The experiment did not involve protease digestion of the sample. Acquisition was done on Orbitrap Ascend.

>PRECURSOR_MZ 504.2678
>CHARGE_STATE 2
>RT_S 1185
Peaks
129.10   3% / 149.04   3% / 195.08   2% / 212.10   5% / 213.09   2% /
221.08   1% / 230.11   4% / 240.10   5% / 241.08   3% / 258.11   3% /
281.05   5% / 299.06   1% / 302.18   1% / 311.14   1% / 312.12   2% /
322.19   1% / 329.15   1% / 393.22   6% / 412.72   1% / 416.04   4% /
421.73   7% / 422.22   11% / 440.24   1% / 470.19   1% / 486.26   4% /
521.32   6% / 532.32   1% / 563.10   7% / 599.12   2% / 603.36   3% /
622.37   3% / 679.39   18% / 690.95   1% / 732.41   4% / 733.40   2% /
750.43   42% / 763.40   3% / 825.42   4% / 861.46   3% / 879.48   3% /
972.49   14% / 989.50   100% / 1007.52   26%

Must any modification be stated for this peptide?
No reportable modification.

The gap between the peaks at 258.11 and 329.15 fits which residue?
With a residue mass of 71.04, alanine (A) matches the gap of 71.04.

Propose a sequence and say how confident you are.
QEAGTKARF (confidence 99%)

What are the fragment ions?
230.11 = a(2), 240.10 = b(2)-H2O, 241.08 = b(2)-NH3, 258.11 = b(2), 311.14 = b(3)-H2O, 312.12 = b(3)-NH3, 322.19 = y(2), 329.15 = b(3), 393.22 = y(3), 412.72 = b(8)-H2O²⁺, 421.73 = b(8)²⁺, 440.24 = y(8)²⁺, 470.19 = b(5)-NH3, 521.32 = y(4), 622.37 = y(5), 679.39 = y(6), 732.41 = y(7)-H2O, 733.40 = y(7)-NH3, 750.43 = y(7), 825.42 = b(8)-NH3, 861.46 = y(8)-H2O, 879.48 = y(8), 1007.52 = prec